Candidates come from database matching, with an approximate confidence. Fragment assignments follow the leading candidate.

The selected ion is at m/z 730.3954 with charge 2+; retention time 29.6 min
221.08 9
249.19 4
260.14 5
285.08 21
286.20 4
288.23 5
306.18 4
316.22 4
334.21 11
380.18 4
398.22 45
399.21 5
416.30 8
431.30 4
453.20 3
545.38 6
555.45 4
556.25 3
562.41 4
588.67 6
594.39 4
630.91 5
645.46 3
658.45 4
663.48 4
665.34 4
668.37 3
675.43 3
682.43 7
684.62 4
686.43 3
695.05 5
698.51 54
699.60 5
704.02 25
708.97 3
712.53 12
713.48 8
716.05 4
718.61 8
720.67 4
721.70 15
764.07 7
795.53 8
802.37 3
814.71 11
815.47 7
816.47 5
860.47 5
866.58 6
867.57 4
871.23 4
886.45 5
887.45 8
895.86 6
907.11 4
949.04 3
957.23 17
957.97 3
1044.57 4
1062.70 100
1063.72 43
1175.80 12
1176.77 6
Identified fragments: {"y2 +LR": 288.23, "y4 +AG": 416.30, "y5 +E": 545.38, "y6 +L": 658.45, "y7 +H": 795.53, "y8 +A": 866.58, "y10 +PV": 1062.70, "y11 +L": 1175.80, "b2 +M[+15.9949]H": 285.08, "b3 +L": 398.22, "b5 +PV": 594.39, "b6 +A": 665.34, "b9 +HLE": 1044.57, "b3-H2O": 380.18, "parent-H2O²⁺": 721.70, "y8 iso1": 867.57, "y10 iso1": 1063.72, "y11 iso1": 1176.77}
Top hit: M[+15.9949]HLPVAHLEAGLR, 99%
PTMs: oxidation on M1
Chemical formula: C64H106N20O17S
Theoretical neutral mass: 1458.7766 Da
Intensity explained: 49%
Bonds covered: 8 of 12
Protein match: UDP-N-acetylglucosamine 2-epimerase (L860_08790, A0A9X5LSY9)
Location: 109-121
Taxon: Cutibacterium granulosum
Measured neutral mass: 1458.776 Da

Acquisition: The specimen is from Cutibacterium granulosum DSM 20700. Cleaved with trypsin. For these measurements the instrument was Orbitrap Fusion Lumos and fragmentation was done by CID. Expect fragment mass errors of up to 0.5 m/z.